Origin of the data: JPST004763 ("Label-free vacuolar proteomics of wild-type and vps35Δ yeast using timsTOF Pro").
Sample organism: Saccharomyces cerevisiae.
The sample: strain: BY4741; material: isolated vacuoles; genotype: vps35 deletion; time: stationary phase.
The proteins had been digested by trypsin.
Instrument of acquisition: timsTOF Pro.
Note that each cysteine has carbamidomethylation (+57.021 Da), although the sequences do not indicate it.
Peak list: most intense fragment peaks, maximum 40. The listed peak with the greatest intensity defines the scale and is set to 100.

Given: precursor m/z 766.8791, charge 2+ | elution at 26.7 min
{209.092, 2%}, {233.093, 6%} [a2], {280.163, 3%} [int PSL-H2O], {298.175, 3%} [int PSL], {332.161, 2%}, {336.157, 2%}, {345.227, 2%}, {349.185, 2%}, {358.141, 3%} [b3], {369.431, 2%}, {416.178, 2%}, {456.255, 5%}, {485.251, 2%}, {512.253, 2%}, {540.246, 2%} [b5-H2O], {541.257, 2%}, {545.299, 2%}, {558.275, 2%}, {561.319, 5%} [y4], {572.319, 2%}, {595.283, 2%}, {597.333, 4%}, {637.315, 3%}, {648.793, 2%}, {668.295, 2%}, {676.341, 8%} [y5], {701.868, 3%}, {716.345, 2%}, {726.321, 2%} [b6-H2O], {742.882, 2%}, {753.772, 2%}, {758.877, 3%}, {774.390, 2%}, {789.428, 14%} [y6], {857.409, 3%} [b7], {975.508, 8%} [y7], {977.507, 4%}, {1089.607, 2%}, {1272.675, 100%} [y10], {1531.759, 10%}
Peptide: MEPSLWLDLLCR (confident)
Modifications: only the fixed ones
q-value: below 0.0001